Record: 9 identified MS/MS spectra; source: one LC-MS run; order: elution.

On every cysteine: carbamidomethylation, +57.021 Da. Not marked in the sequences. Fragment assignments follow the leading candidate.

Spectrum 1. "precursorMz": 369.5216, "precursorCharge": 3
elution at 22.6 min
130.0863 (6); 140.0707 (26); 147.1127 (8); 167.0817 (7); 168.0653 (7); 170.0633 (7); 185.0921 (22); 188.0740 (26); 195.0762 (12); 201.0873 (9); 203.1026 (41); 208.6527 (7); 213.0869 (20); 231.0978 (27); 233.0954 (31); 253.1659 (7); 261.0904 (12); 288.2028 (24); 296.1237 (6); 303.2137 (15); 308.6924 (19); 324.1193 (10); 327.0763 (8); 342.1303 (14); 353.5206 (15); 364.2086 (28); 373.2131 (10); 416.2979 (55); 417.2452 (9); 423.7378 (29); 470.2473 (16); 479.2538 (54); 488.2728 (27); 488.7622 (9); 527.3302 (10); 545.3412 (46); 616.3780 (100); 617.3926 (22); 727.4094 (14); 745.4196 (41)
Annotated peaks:
ion	m/z
y1	147.1127
y2	303.2137
y3	416.2979
y3 2+	208.6527
y4	545.3412
y5	616.3780
y5 2+	308.6924
y6	745.4196
y6 2+	373.2131
y7 2+	423.7378
b2	261.0904
y1-NH3	130.0863
y4-H2O	527.3302
y6-H2O	727.4094
y6-H2O 2+	364.2086
y8-H2O 2+	479.2538
a2	233.0954
internal EA	201.0873
internal ET-CO	203.1026
internal ET-H2O	213.0869
internal ET	231.0978
Best candidate: METEAELRK 99%
Error: -0.7 ppm | Species: Homo sapiens | Residues the ladder does not order: M1-E2

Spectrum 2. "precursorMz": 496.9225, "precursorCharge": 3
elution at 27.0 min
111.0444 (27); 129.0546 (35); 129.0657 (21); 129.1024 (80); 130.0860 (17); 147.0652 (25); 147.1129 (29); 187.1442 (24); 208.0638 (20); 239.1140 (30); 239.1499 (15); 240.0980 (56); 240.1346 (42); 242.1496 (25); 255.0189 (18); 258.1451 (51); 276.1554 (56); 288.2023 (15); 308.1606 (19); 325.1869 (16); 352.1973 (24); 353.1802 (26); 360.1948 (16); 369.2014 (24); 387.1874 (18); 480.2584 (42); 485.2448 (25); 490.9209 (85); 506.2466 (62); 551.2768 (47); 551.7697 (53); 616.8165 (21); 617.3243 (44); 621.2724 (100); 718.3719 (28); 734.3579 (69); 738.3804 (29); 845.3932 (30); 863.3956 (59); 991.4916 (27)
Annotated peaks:
ion	m/z
y1	147.1129
y2	276.1554
y4	506.2466
y5	621.2724
y6	734.3579
y7	863.3956
y8	991.4916
y10 2+	616.8165
y1-H2O	129.1024
y1-NH3	130.0860
y2-H2O	258.1451
y3-H2O	387.1874
y7-H2O	845.3932
y9-H2O 2+	551.2768
y9-NH3 2+	551.7697
b2-H2O	239.1140
b2-NH3	240.0980
b3-H2O	352.1973
b3-NH3	353.1802
b4-H2O	480.2584
b6-NH3	738.3804
b6-H2O 2+	369.2014
prec-H2O 3+	490.9209
internal QI	242.1496
Best candidate: QQIQKELDTEEK 99%
Error: -0.7 ppm | Species: Homo sapiens | Residues the ladder does not order: I3-Q4, T9-E10

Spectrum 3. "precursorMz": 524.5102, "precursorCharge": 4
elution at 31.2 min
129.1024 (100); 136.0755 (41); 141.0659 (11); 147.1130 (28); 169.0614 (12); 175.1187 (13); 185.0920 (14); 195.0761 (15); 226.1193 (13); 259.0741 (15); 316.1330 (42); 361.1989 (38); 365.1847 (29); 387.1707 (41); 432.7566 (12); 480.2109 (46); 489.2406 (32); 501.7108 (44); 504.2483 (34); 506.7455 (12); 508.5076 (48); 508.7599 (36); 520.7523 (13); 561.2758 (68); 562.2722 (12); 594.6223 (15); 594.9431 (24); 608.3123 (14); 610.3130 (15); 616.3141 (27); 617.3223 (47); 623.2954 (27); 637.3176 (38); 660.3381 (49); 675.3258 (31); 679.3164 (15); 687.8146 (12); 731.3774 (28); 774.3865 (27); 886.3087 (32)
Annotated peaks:
ion	m/z
y1	147.1130
y3	365.1847
y4	480.2109
y5	608.3123
y6 2+	361.1989
y14 3+	594.6223
y15 3+	637.3176
y16 3+	675.3258
y16 4+	506.7455
b10 2+	623.2954
b11 2+	687.8146
y1-H2O	129.1024
b2-NH3	169.0614
b11-NH3 2+	679.3164
prec-CH4SO 4+	508.5076
prec-CH4SO 4+ M+1	508.7599
Best candidate: ANKLRM[+15.9949]EQEEELKDMSK 99%
Error: +1.5 ppm | Species: Homo sapiens | Residues the ladder does not order: L4-E10, M15-S16

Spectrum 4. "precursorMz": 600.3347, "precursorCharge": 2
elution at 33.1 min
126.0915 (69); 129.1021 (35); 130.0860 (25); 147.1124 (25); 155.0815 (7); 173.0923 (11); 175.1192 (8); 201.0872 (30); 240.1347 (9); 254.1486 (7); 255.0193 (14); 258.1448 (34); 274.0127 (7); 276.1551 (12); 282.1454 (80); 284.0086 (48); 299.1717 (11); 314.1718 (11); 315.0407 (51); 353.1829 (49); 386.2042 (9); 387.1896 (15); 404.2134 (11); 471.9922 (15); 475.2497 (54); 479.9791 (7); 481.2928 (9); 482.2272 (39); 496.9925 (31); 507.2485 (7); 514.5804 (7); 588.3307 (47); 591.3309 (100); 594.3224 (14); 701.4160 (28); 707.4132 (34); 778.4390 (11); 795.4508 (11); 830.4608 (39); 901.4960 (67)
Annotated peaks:
ion	m/z
y1	147.1124
y2	276.1551
y3	404.2134
y4	475.2497
y5	588.3307
y6	701.4160
y7	830.4608
y8	901.4960
b2	299.1717
y1-H2O	129.1021
y1-NH3	130.0860
y2-H2O	258.1448
y3-H2O	386.2042
y3-NH3	387.1896
b2-NH3	282.1454
b3-NH3	353.1829
b4-NH3	482.2272
b5-H2O	594.3224
b6-H2O	707.4132
b7-H2O	778.4390
prec-H2O 2+	591.3309
internal AE-CO	173.0923
internal AE	201.0872
internal AEL	314.1718
Best candidate: [+42.0106]-QKAELLAQEK 90%; alternatively QK[+42.0106]AELLAQEK 5%
The site of the modification is ambiguous.
Error: -0.8 ppm | Species: Homo sapiens | Residues the ladder does not order: Q1-K2

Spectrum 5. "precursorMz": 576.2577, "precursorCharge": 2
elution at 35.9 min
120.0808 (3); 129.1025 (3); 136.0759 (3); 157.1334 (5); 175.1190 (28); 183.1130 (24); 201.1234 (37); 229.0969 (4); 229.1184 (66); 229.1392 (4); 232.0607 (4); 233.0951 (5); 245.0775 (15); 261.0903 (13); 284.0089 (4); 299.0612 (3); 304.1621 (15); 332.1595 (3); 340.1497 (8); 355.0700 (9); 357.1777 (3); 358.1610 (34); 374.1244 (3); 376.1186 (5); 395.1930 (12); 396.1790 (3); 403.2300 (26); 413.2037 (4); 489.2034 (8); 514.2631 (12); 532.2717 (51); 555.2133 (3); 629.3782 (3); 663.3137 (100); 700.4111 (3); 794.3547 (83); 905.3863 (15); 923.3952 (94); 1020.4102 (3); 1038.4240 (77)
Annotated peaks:
ion	m/z
y1	175.1190
y2	304.1621
y3	403.2300
y4	532.2717
y5	663.3137
y5 2+	332.1595
y6	794.3547
y7	923.3952
y8	1038.4240
b2	229.1184
b3	358.1610
b4	489.2034
y4-H2O	514.2631
y7-H2O	905.3863
y8-H2O	1020.4102
b3-H2O	340.1497
a2	201.1234
internal Q[+0.9840]M-CO	233.0951
internal DQ[+0.9840]	245.0775
internal Q[+0.9840]M	261.0903
internal DQ[+0.9840]M	376.1186
Best candidate: LDQ[+0.9840]MMEVER 99%
Error: +0.9 ppm | Species: Homo sapiens | Residues the ladder does not order: none

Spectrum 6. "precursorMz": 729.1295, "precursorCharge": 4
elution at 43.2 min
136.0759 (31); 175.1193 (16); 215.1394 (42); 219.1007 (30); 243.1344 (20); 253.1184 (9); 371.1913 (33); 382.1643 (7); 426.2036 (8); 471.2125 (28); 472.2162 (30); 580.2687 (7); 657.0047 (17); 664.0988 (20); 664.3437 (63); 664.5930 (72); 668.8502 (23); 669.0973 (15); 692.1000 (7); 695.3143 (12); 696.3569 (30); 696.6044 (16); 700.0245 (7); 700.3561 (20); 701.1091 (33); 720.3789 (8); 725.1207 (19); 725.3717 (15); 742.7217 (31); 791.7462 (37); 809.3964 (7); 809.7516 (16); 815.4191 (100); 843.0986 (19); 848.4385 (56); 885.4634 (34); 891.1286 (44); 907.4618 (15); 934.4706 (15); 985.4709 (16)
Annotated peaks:
ion	m/z
y1	175.1193
y4	580.2687
y6 2+	426.2036
y16 3+	657.0047
y17 3+	700.0245
y18 3+	742.7217
y19 3+	791.7462
y20 3+	815.4191
y21 3+	848.4385
y22 3+	891.1286
b2	243.1344
b3	371.1913
y15-H2O 2+	907.4618
a2	215.1394
Best candidate: LEQVAFKEHALAVQVQRDRDEFER 90%
Error: -0.1 ppm | Species: Homo sapiens | Residues the ladder does not order: L1-E2, H9-D18, R19-D20, E21-E23

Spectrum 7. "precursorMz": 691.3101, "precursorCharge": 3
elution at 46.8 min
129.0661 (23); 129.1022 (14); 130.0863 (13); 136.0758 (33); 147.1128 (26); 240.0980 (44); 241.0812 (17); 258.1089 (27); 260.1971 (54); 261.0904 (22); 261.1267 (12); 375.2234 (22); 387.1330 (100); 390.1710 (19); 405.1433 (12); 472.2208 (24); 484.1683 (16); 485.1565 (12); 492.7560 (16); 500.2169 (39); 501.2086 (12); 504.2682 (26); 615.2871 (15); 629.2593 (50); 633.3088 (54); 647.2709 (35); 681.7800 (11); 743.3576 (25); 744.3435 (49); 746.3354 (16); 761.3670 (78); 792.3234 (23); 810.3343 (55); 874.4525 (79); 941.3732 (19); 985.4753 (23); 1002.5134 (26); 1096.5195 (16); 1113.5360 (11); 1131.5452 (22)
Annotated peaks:
ion	m/z
y1	147.1128
y2	260.1971
y3	375.2234
y4	504.2682
y5	633.3088
y6	761.3670
y7	874.4525
y8	1002.5134
y9	1131.5452
b2	258.1089
b3	405.1433
b5	647.2709
b6	810.3343
b7	941.3732
y1-H2O	129.1022
y1-NH3	130.0863
y6-H2O	743.3576
y6-NH3	744.3435
y8-NH3	985.4753
y8-H2O 2+	492.7560
y9-H2O	1113.5360
b2-H2O	240.0980
b2-NH3	241.0812
b3-H2O	387.1330
b4-H2O	500.2169
b5-H2O	629.2593
b6-CH4SO	746.3354
b6-H2O	792.3234
internal ME	261.0904
internal M[+15.9949]L	261.1267
internal M[+15.9949]LE	390.1710
Imm-Y	136.0758
Best candidate: EQM[+15.9949]LEYMEQLQEEDLK 99%
Error: -2.0 ppm | Species: Homo sapiens | Residues the ladder does not order: E1-Q2, L4-E5

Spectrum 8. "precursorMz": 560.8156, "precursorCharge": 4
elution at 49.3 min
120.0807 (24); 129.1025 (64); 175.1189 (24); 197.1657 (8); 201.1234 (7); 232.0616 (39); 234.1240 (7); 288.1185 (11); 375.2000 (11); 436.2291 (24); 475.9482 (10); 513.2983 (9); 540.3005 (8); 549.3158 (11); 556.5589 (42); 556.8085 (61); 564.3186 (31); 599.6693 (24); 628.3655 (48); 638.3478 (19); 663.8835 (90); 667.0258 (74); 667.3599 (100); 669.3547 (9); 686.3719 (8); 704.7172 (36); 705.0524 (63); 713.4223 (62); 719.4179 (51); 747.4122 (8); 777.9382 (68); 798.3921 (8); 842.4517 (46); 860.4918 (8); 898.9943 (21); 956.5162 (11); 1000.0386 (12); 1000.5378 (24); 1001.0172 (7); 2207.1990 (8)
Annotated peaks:
ion	m/z
y1	175.1189
y9 2+	564.3186
y10 2+	628.3655
y11 2+	663.8835
y12 2+	713.4223
y12 3+	475.9482
y13 2+	777.9382
y14 2+	842.4517
y15 2+	898.9943
y15 3+	599.6693
y16 2+	956.5162
y17 2+	1000.0386
y17 3+	667.0258
y18 3+	704.7172
b6	686.3719
b5-NH3	540.3005
b7-NH3	798.3921
prec-NH3 4+	556.5589
prec 3+	747.4122
internal LS	201.1234
prec-NH3 4+ M+1	556.8085
y17 3+ M+1	667.3599
y18 3+ M+1	705.0524
y17 2+ M+1	1000.5378
Best candidate: KLSDLEEVAKERAQNLLQR 99%
Error: +2.2 ppm | Species: Homo sapiens | Residues the ladder does not order: E11-Q18

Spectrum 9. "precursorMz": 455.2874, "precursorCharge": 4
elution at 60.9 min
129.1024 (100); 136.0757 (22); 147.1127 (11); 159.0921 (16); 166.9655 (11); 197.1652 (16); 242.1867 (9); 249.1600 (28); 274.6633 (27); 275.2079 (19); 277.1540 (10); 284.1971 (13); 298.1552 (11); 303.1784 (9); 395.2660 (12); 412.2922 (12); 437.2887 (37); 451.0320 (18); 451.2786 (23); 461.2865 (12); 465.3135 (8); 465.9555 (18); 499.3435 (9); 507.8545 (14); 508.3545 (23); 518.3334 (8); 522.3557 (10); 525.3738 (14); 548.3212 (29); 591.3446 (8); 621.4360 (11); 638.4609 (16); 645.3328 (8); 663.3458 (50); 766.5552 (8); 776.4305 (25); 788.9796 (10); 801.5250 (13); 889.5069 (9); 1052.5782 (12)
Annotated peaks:
ion	m/z
y1	147.1127
y2	275.2079
y3	461.2865
y4	548.3212
y4 2+	274.6633
y5	663.3458
y6	776.4305
y7	889.5069
y8	1052.5782
y13 2+	788.9796
b2	242.1867
b4	412.2922
b5	525.3738
b6	638.4609
b7	766.5552
b8 2+	465.3135
y1-H2O	129.1024
y5-H2O	645.3328
b4-NH3	395.2660
b5-NH3	508.3545
b6-NH3	621.4360
prec-NH3 4+	451.0320
internal YI-CO	249.1600
internal YI	277.1540
internal LGL	284.1971
internal LLKY	518.3334
Imm-Y	136.0757
Imm-W	159.0921
prec-NH3 4+ M+1	451.2786
Best candidate: KLGLLLKYILDSWKK 99%
Error: +1.4 ppm | Species: Homo sapiens | Residues the ladder does not order: K1-L2, G3-L4

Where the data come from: The biological material was derived from Homo sapiens. For digestion, trypsin was used. Fragmentation technique: HCD.